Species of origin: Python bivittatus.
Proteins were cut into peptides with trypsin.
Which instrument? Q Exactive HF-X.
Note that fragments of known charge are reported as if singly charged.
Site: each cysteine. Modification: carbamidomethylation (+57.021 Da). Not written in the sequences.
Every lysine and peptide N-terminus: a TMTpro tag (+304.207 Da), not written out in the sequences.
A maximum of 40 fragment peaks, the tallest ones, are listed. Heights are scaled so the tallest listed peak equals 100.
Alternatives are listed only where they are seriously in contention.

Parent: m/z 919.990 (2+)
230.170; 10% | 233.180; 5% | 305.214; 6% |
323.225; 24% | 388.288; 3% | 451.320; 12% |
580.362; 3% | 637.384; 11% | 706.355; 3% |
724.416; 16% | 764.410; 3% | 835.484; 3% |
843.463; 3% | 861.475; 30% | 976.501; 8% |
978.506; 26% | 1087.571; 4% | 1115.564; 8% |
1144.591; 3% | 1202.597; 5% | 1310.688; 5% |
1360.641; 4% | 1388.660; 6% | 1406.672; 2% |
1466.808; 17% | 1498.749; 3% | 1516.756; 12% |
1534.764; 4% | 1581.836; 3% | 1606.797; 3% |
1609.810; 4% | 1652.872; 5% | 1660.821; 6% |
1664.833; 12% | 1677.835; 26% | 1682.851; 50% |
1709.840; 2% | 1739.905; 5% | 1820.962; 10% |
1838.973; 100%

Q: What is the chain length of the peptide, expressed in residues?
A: It contains 12 residues.

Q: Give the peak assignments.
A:
451.320: y1
580.362: y2
637.384: y3
724.416: y4
861.475: y5
976.501: y6
764.410: b5
978.506: b7
1115.564: b8
1202.597: b9
1388.660: b11
843.463: y5-18
1144.591: y8-18
1087.571: a8
1838.973: parent
305.214: intact tag

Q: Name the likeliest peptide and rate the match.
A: VSADSVDHSGEK, almost certain